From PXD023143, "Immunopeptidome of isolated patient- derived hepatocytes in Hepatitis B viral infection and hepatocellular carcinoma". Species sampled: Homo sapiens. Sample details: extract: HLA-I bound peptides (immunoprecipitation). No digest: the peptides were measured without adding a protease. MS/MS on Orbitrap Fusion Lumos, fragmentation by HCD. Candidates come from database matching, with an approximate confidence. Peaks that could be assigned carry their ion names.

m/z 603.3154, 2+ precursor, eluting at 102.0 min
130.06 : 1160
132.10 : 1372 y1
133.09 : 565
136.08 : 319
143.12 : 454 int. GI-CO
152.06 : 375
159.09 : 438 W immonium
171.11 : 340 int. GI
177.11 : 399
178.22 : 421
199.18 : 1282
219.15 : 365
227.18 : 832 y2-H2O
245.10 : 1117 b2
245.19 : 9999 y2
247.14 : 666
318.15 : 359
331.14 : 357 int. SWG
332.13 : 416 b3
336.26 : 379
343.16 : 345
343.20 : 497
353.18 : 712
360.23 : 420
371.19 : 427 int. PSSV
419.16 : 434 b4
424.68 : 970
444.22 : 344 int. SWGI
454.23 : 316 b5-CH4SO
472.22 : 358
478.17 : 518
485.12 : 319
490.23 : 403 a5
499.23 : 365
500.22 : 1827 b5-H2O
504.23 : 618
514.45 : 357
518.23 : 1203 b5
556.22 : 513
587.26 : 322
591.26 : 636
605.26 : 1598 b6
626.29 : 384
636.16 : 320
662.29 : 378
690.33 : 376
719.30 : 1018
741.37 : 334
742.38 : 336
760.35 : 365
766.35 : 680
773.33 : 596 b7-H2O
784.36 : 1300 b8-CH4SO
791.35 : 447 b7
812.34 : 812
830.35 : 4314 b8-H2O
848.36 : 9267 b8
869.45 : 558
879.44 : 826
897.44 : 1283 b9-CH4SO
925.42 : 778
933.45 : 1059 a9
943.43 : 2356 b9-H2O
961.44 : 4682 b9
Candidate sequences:
1) M(+15.99)PSSVSWGILL, 99%
Elemental formula: C55H88N12O16S
Explained intensity: 70%
Cleavages seen: 9 of 10
Species: Homo sapiens
Precursor neutral mass: 1204.616 Da
Order not fixed by the main ion series: M1-P2